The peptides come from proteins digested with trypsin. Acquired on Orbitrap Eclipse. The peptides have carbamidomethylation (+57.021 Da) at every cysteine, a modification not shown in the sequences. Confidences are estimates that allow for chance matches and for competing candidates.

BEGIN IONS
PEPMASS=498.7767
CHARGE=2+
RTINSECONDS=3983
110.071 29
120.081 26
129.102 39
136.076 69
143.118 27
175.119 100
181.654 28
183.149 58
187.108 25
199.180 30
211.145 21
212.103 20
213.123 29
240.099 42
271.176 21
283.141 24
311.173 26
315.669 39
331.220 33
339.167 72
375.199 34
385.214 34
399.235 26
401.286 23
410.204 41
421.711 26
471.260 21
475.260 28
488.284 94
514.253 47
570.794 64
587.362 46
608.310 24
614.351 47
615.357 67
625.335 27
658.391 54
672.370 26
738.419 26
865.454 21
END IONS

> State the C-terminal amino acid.
Arginine, i.e. R.

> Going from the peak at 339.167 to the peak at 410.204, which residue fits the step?
Taking the difference yields 71.037, in agreement with alanine (A), residue mass 71.037.

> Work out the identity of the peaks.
[(175.119, "y(1)"), (488.284, "y(4)"), (339.167, "b(3)"), (658.391, "y(6)"), (240.099, "b(2)"), (410.204, "b(4)"), (375.199, "y(3)"), (311.173, "a(3)"), (471.260, "y(4)-NH3"), (212.103, "a(2)")]

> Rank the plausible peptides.
[-17.0265]-QQVAVLAER (prob. 99%)

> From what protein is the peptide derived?
Conserved protein (Rv2134c, O06241), residues 45 to 53.

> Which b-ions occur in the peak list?
b2, b3 and b4.